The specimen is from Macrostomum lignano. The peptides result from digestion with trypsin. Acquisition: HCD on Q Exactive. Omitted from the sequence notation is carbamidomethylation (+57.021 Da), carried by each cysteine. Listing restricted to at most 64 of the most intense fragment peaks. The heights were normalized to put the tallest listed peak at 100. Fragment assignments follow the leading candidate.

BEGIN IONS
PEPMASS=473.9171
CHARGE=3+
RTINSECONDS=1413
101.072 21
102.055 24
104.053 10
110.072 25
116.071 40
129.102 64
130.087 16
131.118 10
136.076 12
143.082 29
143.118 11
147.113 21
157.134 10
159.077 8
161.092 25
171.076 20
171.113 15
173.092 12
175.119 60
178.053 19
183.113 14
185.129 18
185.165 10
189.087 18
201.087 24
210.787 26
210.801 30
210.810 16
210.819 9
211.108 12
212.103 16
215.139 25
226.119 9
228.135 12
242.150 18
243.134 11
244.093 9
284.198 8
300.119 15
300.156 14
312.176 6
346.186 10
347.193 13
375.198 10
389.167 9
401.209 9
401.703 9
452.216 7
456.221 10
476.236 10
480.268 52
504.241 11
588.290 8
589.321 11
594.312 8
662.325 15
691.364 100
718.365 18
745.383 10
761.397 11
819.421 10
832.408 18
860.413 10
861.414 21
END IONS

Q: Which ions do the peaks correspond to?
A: 101.072 = Imm-Q; 102.055 = Imm-E; 110.072 = Imm-H; 161.092 = a2; 171.076 = b2-H2O; 175.119 = y1; 189.087 = b2; 284.198 = internal AVL; 300.119 = b3-H2O; 300.156 = internal EAV; 312.176 = y2; 346.186 = y6^2+; 389.167 = b4; 401.703 = y7-NH3^2+; 480.268 = y4; 594.312 = y5; 691.364 = y6; 819.421 = y7

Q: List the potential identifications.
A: STEAVLQPNPAHR, 0.99

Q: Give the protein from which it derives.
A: BAR domain-containing protein (A0A1I8H571), residues 57 to 69; the same sequence is also encoded elsewhere (other genes: 3).

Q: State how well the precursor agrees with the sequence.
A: Taking 473.9162 as the calculated m/z, the error equals +2.0 ppm.

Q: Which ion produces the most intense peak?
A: m/z: 691.364 | Ion: y6 | Description: the last 6 residues (PNPAHR), charge 1+

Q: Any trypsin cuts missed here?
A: Zero missed sites.